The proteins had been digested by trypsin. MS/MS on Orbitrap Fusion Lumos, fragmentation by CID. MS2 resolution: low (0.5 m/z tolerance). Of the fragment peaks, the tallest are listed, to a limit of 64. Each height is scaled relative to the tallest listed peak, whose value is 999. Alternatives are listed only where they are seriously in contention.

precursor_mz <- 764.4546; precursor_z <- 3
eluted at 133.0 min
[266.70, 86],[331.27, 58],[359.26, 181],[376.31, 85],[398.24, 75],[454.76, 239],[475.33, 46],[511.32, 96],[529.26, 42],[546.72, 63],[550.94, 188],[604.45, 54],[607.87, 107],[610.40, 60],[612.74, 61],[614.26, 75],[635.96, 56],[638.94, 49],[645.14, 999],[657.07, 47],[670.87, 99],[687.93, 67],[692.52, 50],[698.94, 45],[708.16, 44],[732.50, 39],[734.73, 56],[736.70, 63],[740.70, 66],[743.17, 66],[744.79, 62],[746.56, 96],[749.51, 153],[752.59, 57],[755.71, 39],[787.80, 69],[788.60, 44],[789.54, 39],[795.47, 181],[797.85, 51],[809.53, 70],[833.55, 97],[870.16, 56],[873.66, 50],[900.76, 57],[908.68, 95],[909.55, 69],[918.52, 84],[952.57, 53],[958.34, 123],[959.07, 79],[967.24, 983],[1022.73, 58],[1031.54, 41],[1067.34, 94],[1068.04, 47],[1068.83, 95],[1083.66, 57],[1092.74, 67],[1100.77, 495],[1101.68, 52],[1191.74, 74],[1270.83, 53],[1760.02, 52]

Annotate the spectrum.
266.70 [y2^2], 331.27 [a1], 359.26 [b1], 376.31 [y1], 454.76 [b7^2], 511.32 [b8^2], 550.94 [y8^2], 610.40 [b4], 645.14 [b11^2], 692.52 [y11^2], 746.56 [y4], 795.47 [b6], 833.55 [y5], 870.16 [y15^2], 908.68 [b7], 918.52 [y16^2], 958.34 [y17-H2O^2 or b17^2], 967.24 [y17^2], 1083.66 [y8-NH3], 1092.74 [b9], 1100.77 [y8], 1101.68 [y8 isotope], 1191.74 [b10], 1760.02 [b16]

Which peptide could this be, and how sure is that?
[+229.1629]-EPPGGQLLAVPAVSVDRK[+229.1629]
Match confidence: near certain
Not ruled out: -

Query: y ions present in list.
y1, y2, y4, y5, y8, y11, y15, y16 and y17.

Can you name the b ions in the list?
b1, b4, b6, b7, b8, b9, b10, b11 and b16.

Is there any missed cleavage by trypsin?
The count is 1, after R17.